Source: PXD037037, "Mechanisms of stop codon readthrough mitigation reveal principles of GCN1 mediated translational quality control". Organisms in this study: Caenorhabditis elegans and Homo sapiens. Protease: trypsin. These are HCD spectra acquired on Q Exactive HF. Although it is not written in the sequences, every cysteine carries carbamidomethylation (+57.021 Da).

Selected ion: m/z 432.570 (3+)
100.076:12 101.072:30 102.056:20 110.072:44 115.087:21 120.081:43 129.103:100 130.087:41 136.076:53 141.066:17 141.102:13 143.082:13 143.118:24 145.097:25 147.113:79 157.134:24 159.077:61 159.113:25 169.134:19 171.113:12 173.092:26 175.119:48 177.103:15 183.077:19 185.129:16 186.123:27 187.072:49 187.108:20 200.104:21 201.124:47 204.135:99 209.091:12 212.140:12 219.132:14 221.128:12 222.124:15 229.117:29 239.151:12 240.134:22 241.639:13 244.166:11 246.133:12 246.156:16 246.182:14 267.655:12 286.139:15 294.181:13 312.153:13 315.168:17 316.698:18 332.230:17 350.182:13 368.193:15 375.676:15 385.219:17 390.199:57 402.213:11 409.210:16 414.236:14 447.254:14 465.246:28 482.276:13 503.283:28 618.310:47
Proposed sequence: QKQPPVDLGEGK (confidence 0.99)
Modifications: none
Theoretical neutral mass: 1294.6881 Da
Intensity explained: 48%
Peak identities:
a1	101.072
E immonium	102.056
b2-H2O(2+)	120.081
y1-H2O	129.103
y1-NH3	130.087
y1	147.113
y2-H2O	186.123
y2-NH3	187.108
y2	204.135
b2-H2O	239.151
b2-NH3	240.134
b4(2+)	241.639
int(DLG)	286.139
int(PPV)	294.181
int(PVD)	312.153
y3-H2O	315.168
b3-NH3	368.193
b3	385.219
y4	390.199
int(PPVD)	409.210
b4-NH3	465.246
b4	482.276
y5	503.283
y6	618.310